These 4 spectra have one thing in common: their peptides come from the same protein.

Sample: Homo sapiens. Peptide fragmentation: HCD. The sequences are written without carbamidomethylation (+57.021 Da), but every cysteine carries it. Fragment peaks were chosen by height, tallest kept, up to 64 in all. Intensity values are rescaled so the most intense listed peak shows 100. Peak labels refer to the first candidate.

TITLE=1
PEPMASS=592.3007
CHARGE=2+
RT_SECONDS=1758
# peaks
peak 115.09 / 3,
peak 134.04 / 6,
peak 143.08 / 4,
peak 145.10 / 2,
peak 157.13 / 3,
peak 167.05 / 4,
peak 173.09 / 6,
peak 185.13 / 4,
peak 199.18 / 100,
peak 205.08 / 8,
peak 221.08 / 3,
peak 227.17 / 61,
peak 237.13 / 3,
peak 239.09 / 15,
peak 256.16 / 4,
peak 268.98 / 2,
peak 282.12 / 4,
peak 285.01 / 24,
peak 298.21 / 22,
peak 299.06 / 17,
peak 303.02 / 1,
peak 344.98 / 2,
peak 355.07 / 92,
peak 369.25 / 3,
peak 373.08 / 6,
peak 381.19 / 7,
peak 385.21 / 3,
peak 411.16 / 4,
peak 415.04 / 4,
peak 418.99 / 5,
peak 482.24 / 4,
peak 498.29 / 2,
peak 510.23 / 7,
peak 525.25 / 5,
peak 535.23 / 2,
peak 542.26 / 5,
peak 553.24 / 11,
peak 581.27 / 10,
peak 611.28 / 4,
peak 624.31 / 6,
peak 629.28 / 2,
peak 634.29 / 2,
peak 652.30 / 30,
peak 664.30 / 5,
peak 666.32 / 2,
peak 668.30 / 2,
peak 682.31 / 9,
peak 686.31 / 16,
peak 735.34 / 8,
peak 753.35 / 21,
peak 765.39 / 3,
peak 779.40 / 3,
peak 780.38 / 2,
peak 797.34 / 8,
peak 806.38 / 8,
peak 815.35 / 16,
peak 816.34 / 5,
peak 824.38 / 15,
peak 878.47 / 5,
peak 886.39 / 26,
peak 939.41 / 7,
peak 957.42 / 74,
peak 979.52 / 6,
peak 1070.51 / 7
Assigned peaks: 134.04 = y1+ +N[Deamidated], 205.08 = y2+ +A, 542.26 = y5+ +HVT, 629.28 = y6+ +S, 686.31 = y7+ +G, 815.35 = y8+ +E, 886.39 = y9+ +A, 957.42 = y10+ +A, 1070.51 = y11+ +L, 227.17 = b2+ +LL, 298.21 = b3+ +A, 369.25 = b4+ +A, 498.29 = b5+ +E, 779.40 = b8+ +GSH, 878.47 = b9+ +V, 979.52 = b10+ +T, 611.28 = y6-H2O+, 668.30 = y7-H2O+, 797.34 = y8-H2O+, 939.41 = y10-H2O+, 199.18 = a2+, 115.09 = internal AA-CO, 143.08 = internal AA, 145.10 = internal TA-CO, 157.13 = internal LA-CO, 173.09 = internal TA, 185.13 = internal LA, 237.13 = internal HV, 256.16 = internal LAA, 282.12 = internal GSH, 381.19 = internal GSHV, 385.21 = internal LAAE, 411.16 = internal EGSH
Hits:
1. LLAAEGSHVTAN[Deamidated] (99%)

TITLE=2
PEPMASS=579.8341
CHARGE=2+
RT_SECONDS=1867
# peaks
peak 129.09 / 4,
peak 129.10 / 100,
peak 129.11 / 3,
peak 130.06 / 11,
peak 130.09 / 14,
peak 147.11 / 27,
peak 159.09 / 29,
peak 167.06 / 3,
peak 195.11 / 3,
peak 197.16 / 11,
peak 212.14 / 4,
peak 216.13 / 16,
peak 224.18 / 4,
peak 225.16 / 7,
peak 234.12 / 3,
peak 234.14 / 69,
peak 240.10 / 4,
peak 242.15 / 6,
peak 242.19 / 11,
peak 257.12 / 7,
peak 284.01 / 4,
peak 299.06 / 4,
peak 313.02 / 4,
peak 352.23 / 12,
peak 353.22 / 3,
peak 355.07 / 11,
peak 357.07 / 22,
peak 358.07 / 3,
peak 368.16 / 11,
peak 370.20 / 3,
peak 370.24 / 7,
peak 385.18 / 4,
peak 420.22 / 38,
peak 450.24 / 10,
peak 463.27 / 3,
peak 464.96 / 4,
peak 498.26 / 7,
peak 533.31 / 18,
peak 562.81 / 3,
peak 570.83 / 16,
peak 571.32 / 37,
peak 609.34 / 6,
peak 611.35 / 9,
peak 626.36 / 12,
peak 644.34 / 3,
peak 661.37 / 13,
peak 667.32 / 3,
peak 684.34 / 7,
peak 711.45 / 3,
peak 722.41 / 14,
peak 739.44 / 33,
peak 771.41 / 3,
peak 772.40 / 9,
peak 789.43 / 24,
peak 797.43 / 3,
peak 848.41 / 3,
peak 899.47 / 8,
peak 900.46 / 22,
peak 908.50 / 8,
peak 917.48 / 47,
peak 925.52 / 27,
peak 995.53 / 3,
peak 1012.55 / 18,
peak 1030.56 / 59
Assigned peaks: 147.11 = y1+ +K, 234.14 = y2+ +S, 420.22 = y3+ +W, 533.31 = y4+ +L, 661.37 = y5+ +Q, 789.43 = y6+ +Q, 917.48 = y7+ +Q, 1030.56 = y8+ +L, 242.19 = b2+ +KL, 370.24 = b3+ +Q, 626.36 = b5+ +QQ, 739.44 = b6+ +L, 925.52 = b7+ +W, 463.27 = b7++, 1012.55 = b8+ +S, 129.10 = y1-H2O+, 130.09 = y1-NH3+, 216.13 = y2-H2O+, 644.34 = y5-NH3+, 771.41 = y6-H2O+, 772.40 = y6-NH3+, 899.47 = y7-H2O+, 900.46 = y7-NH3+, 450.24 = y7-H2O++, 224.18 = b2-H2O+, 225.16 = b2-NH3+, 352.23 = b3-H2O+, 353.22 = b3-NH3+, 609.34 = b5-NH3+, 722.41 = b6-NH3+, 908.50 = b7-NH3+, 995.53 = b8-NH3+, 711.45 = a6+, 570.83 = precursor-H2O++, 571.32 = precursor-NH3++, 242.15 = internal LQ, 257.12 = internal QQ, 385.18 = internal QQQ, 159.09 = W immonium
Hits:
1. KLQQQLWSK (99%)

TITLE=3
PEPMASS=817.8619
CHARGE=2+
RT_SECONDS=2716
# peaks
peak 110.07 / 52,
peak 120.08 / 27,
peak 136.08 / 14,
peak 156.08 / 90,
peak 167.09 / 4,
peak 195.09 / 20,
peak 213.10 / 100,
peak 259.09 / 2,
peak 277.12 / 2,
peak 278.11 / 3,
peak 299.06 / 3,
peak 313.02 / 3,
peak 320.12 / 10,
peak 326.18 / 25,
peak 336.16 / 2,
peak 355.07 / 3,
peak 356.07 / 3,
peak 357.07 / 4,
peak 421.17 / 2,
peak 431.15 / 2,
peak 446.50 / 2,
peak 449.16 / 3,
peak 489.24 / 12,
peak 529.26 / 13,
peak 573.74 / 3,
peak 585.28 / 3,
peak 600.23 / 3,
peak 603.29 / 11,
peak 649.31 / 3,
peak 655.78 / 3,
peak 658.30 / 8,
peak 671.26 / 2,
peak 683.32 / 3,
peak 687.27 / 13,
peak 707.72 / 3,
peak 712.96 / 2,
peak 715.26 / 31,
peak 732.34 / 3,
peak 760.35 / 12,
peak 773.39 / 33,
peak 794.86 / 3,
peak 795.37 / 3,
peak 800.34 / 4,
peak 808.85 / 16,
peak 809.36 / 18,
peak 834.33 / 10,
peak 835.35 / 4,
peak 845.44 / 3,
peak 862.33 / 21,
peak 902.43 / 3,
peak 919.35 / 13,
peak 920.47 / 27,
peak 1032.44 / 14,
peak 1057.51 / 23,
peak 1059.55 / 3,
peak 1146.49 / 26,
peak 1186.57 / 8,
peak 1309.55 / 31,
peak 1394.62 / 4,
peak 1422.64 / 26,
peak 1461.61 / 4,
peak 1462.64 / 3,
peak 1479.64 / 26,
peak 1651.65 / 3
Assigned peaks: 156.08 = y1+ +H, 213.10 = y2+ +G, 326.18 = y3+ +L, 489.24 = y4+ +Y, 603.29 = y5+ +N, 773.39 = y7+ +GL, 920.47 = y8+ +F, 1057.51 = y9+ +H, 529.26 = y9++, 1186.57 = y10+ +E, 658.30 = y11++ +E, 760.35 = y13++ +GF, 320.12 = b3+ +DGF, 449.16 = b4+ +E, 715.26 = b6+ +EH, 862.33 = b7+ +F, 919.35 = b8+ +G, 1032.44 = b9+ +L, 1146.49 = b10+ +N, 573.74 = b10++, 1309.55 = b11+ +Y, 1422.64 = b12+ +L, 1479.64 = b13+ +G, 195.09 = y2-H2O+, 585.28 = y10-NH3++, 649.31 = y11-H2O++, 431.15 = b4-H2O+, 1462.64 = b13-NH3+, 421.17 = a4+, 687.27 = a6+, 808.85 = precursor-H2O++, 809.36 = precursor-NH3++, 259.09 = internal EE, 277.12 = internal FE, 278.11 = internal NY, 110.07 = H immonium, 120.08 = F immonium, 136.08 = Y immonium
Hits:
1. DGFEEHFGLNYLGH (99%)

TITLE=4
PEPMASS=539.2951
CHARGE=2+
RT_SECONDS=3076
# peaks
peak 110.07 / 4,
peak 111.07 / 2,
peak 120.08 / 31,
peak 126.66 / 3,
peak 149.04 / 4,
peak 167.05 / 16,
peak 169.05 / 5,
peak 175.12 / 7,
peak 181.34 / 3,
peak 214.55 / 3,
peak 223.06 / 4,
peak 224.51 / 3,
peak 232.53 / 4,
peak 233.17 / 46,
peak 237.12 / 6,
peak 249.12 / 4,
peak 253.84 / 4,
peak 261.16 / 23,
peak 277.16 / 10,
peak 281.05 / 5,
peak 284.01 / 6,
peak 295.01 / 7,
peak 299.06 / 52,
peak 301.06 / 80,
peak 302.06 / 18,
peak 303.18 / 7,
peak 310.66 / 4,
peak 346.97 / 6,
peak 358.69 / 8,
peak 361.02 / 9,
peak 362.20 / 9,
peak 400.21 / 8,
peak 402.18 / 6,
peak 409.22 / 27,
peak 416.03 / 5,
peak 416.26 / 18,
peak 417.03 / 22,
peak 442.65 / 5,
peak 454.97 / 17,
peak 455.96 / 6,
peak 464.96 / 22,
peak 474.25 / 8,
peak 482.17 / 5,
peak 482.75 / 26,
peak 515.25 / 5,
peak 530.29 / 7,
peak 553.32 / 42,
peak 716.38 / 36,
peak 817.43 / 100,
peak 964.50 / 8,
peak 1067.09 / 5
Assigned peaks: 175.12 = y1+ +R, 303.18 = y2+ +Q, 416.26 = y3+ +L, 553.32 = y4+ +H, 277.16 = y4++, 716.38 = y5+ +Y, 358.69 = y5++, 817.43 = y6+ +T, 409.22 = y6++, 964.50 = y7+ +F, 482.75 = y7++, 261.16 = b2+ +LF, 362.20 = b3+ +T, 400.21 = y6-H2O++, 233.17 = a2+, 530.29 = precursor-H2O++, 249.12 = internal FT, 402.18 = internal TYH, 110.07 = H immonium, 120.08 = F immonium
Hits:
1. LFTYHLQR (99%)

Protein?
Polyprenol dehydrogenase (DHRSX, Q8N5I4).

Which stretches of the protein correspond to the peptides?
DGFEEHFGLNYLGH (142-155), LFTYHLQR (217-224), LLAAEGSHVTAN (225-236), KLQQQLWSK (310-318).

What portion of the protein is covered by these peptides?
A total of 43 of 330 residues (13%).